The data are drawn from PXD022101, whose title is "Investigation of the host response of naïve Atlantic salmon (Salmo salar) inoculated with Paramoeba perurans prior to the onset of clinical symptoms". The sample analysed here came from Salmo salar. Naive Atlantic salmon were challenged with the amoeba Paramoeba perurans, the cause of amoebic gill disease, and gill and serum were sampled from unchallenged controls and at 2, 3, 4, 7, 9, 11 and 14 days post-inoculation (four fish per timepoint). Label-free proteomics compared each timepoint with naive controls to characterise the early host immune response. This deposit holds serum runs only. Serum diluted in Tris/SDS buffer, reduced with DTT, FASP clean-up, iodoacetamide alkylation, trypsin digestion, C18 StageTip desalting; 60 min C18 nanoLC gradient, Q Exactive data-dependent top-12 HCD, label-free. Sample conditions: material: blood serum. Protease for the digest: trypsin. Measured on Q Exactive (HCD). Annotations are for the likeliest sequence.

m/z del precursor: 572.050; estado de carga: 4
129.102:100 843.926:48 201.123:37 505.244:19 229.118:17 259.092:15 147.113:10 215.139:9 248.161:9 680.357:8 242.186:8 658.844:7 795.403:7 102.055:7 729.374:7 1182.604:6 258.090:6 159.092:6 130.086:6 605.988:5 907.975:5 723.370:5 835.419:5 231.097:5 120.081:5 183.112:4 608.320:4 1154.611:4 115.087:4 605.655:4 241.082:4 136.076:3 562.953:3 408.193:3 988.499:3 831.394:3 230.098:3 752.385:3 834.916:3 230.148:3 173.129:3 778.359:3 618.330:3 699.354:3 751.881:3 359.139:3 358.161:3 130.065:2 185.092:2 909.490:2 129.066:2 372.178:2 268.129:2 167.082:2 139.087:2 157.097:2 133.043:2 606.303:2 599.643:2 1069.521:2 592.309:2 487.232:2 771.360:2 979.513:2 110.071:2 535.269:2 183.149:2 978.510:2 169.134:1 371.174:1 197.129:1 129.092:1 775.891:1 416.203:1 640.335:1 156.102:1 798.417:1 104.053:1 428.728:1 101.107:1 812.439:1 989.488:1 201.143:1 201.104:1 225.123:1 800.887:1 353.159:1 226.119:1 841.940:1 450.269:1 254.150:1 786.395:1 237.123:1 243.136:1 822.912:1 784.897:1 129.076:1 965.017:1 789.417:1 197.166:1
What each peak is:
147.113: y1+ +K
248.161: y2+ +T
408.193: y3+ +C(cam)
505.244: y4+ +P
618.330: y5+ +L
778.359: y6+ +C(cam)
988.499: y8+ +PI
608.320: y10++ +AR
658.844: y11++ +T
751.881: y12++ +W
795.403: y13++ +S
843.926: y14++ +P
562.953: y14+++
907.975: y15++ +K
605.655: y15+++
729.374: y18+++ +EEI
229.118: b2+ +VE
358.161: b3+ +E
129.102: y1-H2O+
130.086: y1-NH3+
230.148: y2-H2O+
487.232: y4-H2O+
786.395: y13-H2O++
834.916: y14-H2O++
835.419: y14-NH3++
201.123: a2+
157.097: int(PS-CO)
167.082: int(PS-H2O)
185.092: int(PS)
215.139: int(EI-CO)
225.123: int(EI-H2O)
230.098: int(PC(cam)-CO)
231.097: int(EE-CO)
241.082: int(EE-H2O)
242.186: int(IK)
243.136: int(EI)
258.090: int(PC(cam))
259.092: int(EE)
353.159: int(PSW-H2O)
359.139: int(PC(cam)T)
371.174: int(PSW)
372.178: int(EEI)
699.354: int(PSWTAR)
101.107: Imm-K
102.055: Imm-E
133.043: Imm-C(cam)
159.092: Imm-W
605.988: y15+++ M+1
752.385: y12++ M+1
Proposed sequence: VEEIKPSWTARPIC(cam)LPC(cam)TK
Match confidence: 0.99
Runners-up: none close
Monoisotopic mass: 2284.1708 Da; Backbone bonds with an ion: 16 of 18; Source protein: C3/C5 convertase (si:ch1073-280e3.1, A0A1S3NRD5); Residues: 622-640; Protein's organism: Salmo salar; Precursor neutral mass: 2284.171 Da; Residues whose order the peaks leave open: A10-R11, P12-I13